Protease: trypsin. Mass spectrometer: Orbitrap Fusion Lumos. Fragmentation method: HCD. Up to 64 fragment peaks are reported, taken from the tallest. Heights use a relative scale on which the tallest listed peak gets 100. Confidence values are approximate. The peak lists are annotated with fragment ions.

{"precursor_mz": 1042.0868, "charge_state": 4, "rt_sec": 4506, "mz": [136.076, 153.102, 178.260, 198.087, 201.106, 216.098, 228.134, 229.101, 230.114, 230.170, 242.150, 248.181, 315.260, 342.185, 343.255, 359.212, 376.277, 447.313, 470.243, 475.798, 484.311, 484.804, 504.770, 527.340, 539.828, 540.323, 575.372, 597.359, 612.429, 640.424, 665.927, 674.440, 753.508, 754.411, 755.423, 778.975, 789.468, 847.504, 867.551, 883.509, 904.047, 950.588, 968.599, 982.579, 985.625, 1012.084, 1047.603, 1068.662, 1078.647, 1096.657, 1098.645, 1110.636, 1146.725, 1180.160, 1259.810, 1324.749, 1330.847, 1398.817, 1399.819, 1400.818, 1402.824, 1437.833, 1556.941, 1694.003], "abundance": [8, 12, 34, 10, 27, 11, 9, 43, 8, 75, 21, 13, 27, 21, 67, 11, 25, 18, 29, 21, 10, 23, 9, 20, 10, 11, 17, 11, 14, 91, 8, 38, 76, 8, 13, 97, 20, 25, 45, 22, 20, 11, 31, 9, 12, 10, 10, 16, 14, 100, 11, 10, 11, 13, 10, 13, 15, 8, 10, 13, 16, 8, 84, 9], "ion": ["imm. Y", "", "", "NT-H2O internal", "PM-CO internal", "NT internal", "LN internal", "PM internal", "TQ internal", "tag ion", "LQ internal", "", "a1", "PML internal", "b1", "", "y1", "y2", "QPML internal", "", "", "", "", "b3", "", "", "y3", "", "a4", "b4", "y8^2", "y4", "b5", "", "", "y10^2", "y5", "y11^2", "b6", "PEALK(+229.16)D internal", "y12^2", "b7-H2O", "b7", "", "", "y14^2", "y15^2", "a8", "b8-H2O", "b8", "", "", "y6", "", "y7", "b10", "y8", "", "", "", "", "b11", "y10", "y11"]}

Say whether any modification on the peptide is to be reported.
Yes. Present: a TMT 6/10/11-plex tag on the N-terminus, a TMT 6/10/11-plex tag on K26 and a TMT 6/10/11-plex tag on K31.

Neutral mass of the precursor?
Result 4164.318 Da; calc: (m/z − 1.00728) × 4.

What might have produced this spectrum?
(+229.16)-IPSLLNTQPMLQLEYTATDLHPEALK(+229.16)DVQAK(+229.16), probability 99%